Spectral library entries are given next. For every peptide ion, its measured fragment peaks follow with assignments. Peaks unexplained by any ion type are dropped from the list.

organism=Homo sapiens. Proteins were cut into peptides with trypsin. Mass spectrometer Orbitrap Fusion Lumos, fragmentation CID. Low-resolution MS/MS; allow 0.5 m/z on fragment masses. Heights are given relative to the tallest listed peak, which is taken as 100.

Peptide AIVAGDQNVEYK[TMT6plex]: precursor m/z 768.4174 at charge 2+
284.12 = 8.6 <b3>
355.21 = 9.1 <b4>
376.29 = 50.5 <y1>
377.29 = 3.9 <y1 iso1>
412.29 = 3.4 <b5>
509.17 = 4.8 <b6-H2O>
527.18 = 5.1 <b6>
539.25 = 85.6 <y2>
540.20 = 9.9 <y2 iso1>
626.81 = 40.6 <y9^2>
650.35 = 4.7 <y3-H2O>
655.28 = 8.7 <b7>
667.23 = 8.6 <y10-H2O^2>
668.28 = 100.0 <y3>
669.35 = 17.6 <y3 iso1>
676.41 = 31.2 <y10^2>
751.22 = 4.8 <b8-H2O>
752.22 = 5.7 <b8-NH3>
851.28 = 16.6 <b9-NH3>
852.31 = 4.2 <b9-NH3 iso1>
868.40 = 38.0 <b9>
869.31 = 6.6 <b9 iso1>
881.42 = 34.8 <y5>
882.40 = 7.2 <y5 iso1>
979.45 = 3.8 <b10-H2O>
980.41 = 6.5 <b10-NH3>
997.33 = 24.8 <b10>
998.43 = 4.8 <b10 iso1>
1009.38 = 17.9 <y6>
1010.42 = 6.1 <y6 iso1>
1124.53 = 12.2 <y7>
1143.38 = 3.5 <b11-NH3>
1160.48 = 24.9 <b11>
1161.39 = 7.9 <b11 iso1>
1164.54 = 3.6 <y8-NH3>
1181.52 = 47.2 <y8>
1182.52 = 10.3 <y8 iso1>
1252.51 = 15.5 <y9>
1253.59 = 4.4 <y9 iso1>
Estimated probability: 99%

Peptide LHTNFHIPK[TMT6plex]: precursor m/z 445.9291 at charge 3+
237.28 = 11.1 <y2^2>
251.10 = 8.3 <b2>
366.85 = 9.3 <b6-H2O^2>
375.64 = 30.1 <b6^2>
376.24 = 18.6 <y1>
423.36 = 21.3 <b7-H2O^2>
432.36 = 54.3 <b7^2>
439.97 = 10.7 <precursor-H2O^3>
473.25 = 100.0 <y2>
474.24 = 16.4 <y2 iso1>
492.95 = 2.2 <y6^2>
543.44 = 19.6 <y7^2>
586.35 = 3.0 <y3>
613.18 = 4.9 <b5>
614.12 = 1.8 <b5 iso1>
732.27 = 3.1 <b6-H2O>
750.22 = 10.6 <b6>
751.28 = 3.8 <b6 iso1>
863.30 = 2.3 <b7>
Estimated probability: 99%

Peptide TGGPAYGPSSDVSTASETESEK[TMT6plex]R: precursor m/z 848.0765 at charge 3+
366.15 = 4.6 <b5-H2O>
384.20 = 2.9 <b5>
519.22 = 3.8 <a6>
529.28 = 23.3 <b6-H2O>
530.29 = 9.6 <b6-H2O iso1>
547.22 = 13.7 <b6>
548.19 = 4.8 <b6 iso1>
586.18 = 9.2 <b7-H2O>
587.30 = 3.5 <b7-H2O iso1>
776.85 = 11.4 <y12^2>
795.58 = 4.9 <y21^3>
878.14 = 4.3 <y14^2>
970.25 = 32.0 <y16^2>
989.67 = 2.6 <y17-H2O^2>
998.75 = 100.0 <y17^2>
1080.22 = 17.0 <y18^2>
Estimated probability: 99%

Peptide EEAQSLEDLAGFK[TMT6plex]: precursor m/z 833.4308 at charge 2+
376.26 = 45.8 <y1>
523.32 = 25.7 <y2>
527.24 = 3.6 <b5-H2O>
580.35 = 100.0 <y3>
581.40 = 6.6 <y3 iso1>
640.34 = 7.0 <b6-H2O>
651.41 = 53.2 <y4>
652.37 = 5.4 <y4 iso1>
658.36 = 7.1 <b6>
668.81 = 5.6 <y10^2>
704.45 = 4.1 <y11^2>
764.42 = 12.5 <y5>
769.27 = 5.7 <b7-H2O>
787.31 = 7.0 <b7>
824.42 = 5.6 <precursor-H2O^2>
879.49 = 24.9 <y6>
880.57 = 4.6 <y6 iso1>
884.38 = 7.2 <b8-H2O>
902.43 = 4.6 <b8>
997.41 = 12.1 <b9-H2O>
1008.55 = 34.1 <y7>
1009.52 = 4.1 <y7 iso1>
1015.43 = 12.9 <b9>
1016.41 = 4.1 <b9 iso1>
1068.50 = 17.3 <b10-H2O>
1086.41 = 30.5 <b10>
1087.42 = 4.6 <b10 iso1>
1121.62 = 9.7 <y8>
1125.39 = 6.5 <b11-H2O>
1143.45 = 8.8 <b11>
1208.65 = 16.6 <y9>
1209.56 = 4.5 <y9 iso1>
1272.55 = 8.0 <b12-H2O>
1290.55 = 23.4 <b12>
1291.57 = 5.0 <b12 iso1>
Estimated probability: 99%

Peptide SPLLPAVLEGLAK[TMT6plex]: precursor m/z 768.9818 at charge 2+
376.27 = 27.8 <y1>
393.23 = 17.8 <b4-H2O>
411.25 = 25.5 <b4>
447.17 = 29.7 <y2>
560.40 = 8.8 <y3>
563.90 = 35.5 <y9^2>
617.39 = 48.6 <y4>
746.37 = 41.3 <y5>
791.31 = 9.9 <b8>
920.47 = 26.4 <b9>
958.64 = 8.8 <y7>
1072.57 = 12.1 <b11-H2O>
1126.67 = 100.0 <y9>
Estimated probability: 99%